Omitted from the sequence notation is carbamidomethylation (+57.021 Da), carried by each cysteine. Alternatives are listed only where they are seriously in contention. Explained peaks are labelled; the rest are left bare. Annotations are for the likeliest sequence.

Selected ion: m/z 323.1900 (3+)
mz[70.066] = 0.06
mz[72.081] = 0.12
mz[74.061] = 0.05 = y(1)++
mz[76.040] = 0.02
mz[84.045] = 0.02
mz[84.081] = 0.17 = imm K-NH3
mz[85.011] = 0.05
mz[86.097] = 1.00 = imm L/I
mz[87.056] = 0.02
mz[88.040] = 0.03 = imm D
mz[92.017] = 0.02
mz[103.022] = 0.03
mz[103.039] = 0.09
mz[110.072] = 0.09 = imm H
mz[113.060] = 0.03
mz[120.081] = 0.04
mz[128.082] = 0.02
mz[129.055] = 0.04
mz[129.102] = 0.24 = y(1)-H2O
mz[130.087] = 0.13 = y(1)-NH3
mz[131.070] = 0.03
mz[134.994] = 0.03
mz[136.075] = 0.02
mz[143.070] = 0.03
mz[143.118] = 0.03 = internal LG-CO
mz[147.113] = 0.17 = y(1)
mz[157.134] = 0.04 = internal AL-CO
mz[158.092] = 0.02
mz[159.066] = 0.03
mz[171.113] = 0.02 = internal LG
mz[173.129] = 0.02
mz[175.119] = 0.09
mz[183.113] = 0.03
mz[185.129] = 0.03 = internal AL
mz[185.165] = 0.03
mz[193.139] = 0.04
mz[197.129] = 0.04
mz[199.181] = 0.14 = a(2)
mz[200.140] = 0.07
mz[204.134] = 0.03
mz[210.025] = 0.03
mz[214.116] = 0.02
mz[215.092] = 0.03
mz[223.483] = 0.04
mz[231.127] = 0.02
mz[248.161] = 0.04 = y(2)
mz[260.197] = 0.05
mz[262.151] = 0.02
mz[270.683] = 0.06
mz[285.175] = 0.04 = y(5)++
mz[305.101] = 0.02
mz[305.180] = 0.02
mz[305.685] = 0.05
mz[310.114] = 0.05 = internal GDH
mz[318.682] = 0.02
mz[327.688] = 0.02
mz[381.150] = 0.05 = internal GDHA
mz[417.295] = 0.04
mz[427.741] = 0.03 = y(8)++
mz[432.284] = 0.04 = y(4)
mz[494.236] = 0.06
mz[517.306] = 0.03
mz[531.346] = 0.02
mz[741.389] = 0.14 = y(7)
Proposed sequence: LLGDHALTK (secure)
Molecular formula: C43H74N12O13 | Precursor error: -1.7 ppm | Matched intensity: 61% | Taxon: Saccharomyces cerevisiae | Neutral mass: 966.548 Da

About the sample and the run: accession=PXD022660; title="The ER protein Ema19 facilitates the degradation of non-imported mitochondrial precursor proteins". The study's record names Chlamydomonas reinhardtii and Saccharomyces cerevisiae. Conditions of this sample: material: cell lysate; medium: full medium with 2% glucose; extract: GFP-Trap co-immunoprecipitation, on-bead tryptic digest. Peptides were generated by digestion with trypsin. Instrument: Q Exactive HF. Processing: isotope clusters collapsed and converted to charge 1; other peaks left as measured.